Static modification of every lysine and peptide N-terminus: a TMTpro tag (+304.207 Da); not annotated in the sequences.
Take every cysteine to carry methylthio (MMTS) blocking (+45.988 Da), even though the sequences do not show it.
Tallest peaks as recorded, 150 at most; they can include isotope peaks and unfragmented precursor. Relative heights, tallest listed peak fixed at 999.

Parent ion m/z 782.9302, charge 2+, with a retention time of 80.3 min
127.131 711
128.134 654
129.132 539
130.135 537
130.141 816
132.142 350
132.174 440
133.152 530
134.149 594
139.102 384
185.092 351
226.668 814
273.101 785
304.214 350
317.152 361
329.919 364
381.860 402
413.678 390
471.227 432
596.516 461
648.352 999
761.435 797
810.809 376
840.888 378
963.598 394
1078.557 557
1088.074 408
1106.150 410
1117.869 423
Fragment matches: b3 +VDE at 648.352; b4 +L at 761.435; b7 +TTD at 1078.557; reporter ion at 127.131; reporter ion at 128.134; reporter ion at 129.132; reporter ion at 130.135; reporter ion at 130.141; reporter ion at 132.142; reporter ion at 133.152; reporter ion at 134.149
Top candidate: VDELTTDLEIL
Certainty: possible

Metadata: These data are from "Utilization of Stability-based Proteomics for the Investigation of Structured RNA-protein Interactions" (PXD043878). The sample material stems from Homo sapiens. The proteins were cleaved with trypsin. Mass spectrometer Orbitrap Exploris 480, fragmentation HCD.